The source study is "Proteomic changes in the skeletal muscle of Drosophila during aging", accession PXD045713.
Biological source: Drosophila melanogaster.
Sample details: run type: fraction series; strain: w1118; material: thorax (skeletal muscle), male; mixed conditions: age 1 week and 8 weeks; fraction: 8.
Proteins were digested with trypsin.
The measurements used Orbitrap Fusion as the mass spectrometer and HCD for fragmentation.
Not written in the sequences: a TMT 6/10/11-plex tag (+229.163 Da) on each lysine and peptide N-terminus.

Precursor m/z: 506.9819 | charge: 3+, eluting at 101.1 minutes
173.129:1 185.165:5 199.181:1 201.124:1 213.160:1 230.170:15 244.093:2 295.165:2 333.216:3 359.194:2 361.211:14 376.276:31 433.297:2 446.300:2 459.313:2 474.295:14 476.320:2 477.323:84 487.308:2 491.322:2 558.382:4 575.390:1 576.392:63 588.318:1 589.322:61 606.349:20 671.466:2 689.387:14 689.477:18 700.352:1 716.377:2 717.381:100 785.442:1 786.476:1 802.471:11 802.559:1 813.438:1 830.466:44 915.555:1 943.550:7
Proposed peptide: MIDQLLVTK
Est. probability: 0.99
Lower-ranked matches: nothing close
PTMs: only the fixed ones; Chemical formula: C63[13C]8H125N13[15N]2O18S; Calculated mass: 1517.9257 Da; Mass error: -1.2 ppm; Bond coverage: 8 of 8; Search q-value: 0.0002; Neutral mass: 1517.924 Da; Order not fixed by the main ion series: none
What each peak is: y1 = 376.276; y2 = 477.323; y3 = 576.392; y4 = 689.477; y5 = 802.559; b1 = 361.211; b2 = 474.295; b3 = 589.322; b4 = 717.381; b5 = 830.466; b6 = 943.550; y2-H2O = 459.313; y3-H2O = 558.382; y4-H2O = 671.466; b4-NH3 = 700.352; b5-NH3 = 813.438; a1 = 333.216; a2 = 446.300; a4 = 689.387; a5 = 802.471; a6 = 915.555; int(VT-CO) = 173.129; int(LV-CO) = 185.165; int(VT) = 201.124; int(LV) = 213.160; int(DQ) = 244.093; intact tag = 230.170